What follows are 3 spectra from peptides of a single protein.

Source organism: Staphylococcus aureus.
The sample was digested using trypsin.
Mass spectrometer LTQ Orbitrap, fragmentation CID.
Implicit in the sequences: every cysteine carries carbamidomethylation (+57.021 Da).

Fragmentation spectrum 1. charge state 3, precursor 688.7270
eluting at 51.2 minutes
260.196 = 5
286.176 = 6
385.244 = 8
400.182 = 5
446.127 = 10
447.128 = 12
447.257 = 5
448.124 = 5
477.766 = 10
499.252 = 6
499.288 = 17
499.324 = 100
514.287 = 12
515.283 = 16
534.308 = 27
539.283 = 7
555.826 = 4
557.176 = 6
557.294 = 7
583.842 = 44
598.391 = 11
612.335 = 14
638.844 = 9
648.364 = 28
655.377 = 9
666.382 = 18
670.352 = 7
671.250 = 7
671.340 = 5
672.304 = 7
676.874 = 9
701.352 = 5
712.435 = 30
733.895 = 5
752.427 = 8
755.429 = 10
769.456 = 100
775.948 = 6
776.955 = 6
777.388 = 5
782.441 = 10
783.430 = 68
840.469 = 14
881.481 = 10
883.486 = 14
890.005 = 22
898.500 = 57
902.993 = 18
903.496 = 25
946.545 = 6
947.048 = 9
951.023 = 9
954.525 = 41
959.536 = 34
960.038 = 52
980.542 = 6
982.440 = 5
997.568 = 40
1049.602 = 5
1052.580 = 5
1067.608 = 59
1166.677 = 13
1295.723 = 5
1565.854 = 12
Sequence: TAIVEGLAQAIVEGNVPAAIK
ID confidence: high
Marked peaks:
260.20: y2
286.18: b3
385.24: b4
400.18: internal VEGN
499.29: y10(2+)
499.32: y5
514.29: b5
555.83: y11(2+)
598.39: y6
655.38: y13(2+)
666.38: b7-H2O
712.44: y7
752.43: y8-NH3
755.43: b8
769.46: y8
775.95: y16(2+)
840.47: y17(2+)
883.49: b9
890.01: y18(2+)
898.50: y9
946.55: y19(2+)
947.05: y19(2+) 13C
954.53: b10
980.54: y10-NH3
997.57: y10
1049.60: b11-H2O
1067.61: b11
1166.68: b12
1295.72: b13
1565.85: b16

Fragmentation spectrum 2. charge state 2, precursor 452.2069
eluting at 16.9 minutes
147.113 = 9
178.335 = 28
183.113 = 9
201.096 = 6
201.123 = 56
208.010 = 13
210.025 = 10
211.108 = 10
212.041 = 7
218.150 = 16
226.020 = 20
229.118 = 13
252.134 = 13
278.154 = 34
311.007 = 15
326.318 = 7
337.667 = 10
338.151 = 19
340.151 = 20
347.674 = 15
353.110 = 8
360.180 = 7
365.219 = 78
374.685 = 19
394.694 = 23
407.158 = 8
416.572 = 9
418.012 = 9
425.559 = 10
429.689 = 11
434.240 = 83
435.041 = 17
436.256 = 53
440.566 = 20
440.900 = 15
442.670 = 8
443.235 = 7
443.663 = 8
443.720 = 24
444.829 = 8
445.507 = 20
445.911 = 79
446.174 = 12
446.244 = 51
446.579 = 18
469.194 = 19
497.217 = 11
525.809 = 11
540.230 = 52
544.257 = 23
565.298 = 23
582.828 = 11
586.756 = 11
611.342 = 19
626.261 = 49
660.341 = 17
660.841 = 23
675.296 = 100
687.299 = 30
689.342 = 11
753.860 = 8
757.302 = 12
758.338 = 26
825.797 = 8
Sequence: DIMHEMK
ID confidence: high
Marked peaks:
147.11: y1
201.12: a2
211.11: b2-H2O
229.12: b2
278.15: y2
338.15: y5(2+)
394.69: y6(2+)
497.22: b4
544.26: y4
626.26: b5
675.30: y5
757.30: b6

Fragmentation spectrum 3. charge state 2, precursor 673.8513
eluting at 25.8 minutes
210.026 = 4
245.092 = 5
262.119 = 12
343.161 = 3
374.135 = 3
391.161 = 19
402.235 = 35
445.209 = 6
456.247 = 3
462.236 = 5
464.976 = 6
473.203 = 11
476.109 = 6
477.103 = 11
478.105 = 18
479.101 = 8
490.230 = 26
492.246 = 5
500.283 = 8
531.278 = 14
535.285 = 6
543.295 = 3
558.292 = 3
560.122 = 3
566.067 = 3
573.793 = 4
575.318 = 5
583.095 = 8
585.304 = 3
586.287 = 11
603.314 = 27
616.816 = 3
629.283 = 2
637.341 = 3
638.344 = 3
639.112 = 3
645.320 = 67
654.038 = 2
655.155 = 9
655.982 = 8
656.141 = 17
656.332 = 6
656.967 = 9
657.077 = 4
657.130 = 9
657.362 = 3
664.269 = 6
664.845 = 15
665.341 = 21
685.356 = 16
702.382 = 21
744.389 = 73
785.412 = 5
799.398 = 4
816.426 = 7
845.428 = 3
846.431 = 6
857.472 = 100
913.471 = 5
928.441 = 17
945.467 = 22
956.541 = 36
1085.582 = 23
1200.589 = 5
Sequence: FNEVLVNEPSAK
ID confidence: high
Marked peaks:
245.09: b2-NH3
262.12: b2
343.16: internal NEV
374.14: b3-NH3
391.16: b3
402.24: y4
456.25: internal NEVL
462.24: a4
473.20: b4-NH3
490.23: b4
531.28: y5
543.30: y10(2+)
575.32: a5
585.30: b5-H2O
586.29: b5-NH3
603.31: b5
645.32: y6
664.85: p-H2O(2+)
665.34: p-NH3(2+)
685.36: b6-NH3
702.38: b6
744.39: y7
799.40: b7-NH3
816.43: b7
857.47: y8
928.44: b8-NH3
945.47: b8
956.54: y9
1085.58: y10
1200.59: b11

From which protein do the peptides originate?
ATP-dependent Clp protease ATP-binding subunit ClpL (clpL, Q99R88).

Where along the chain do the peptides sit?
TAIVEGLAQAIVEGNVPAAIK (133-153), FNEVLVNEPSAK (255-266), DIMHEMK (585-591).

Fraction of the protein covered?
covered=40; length=701 residues; coverage=6%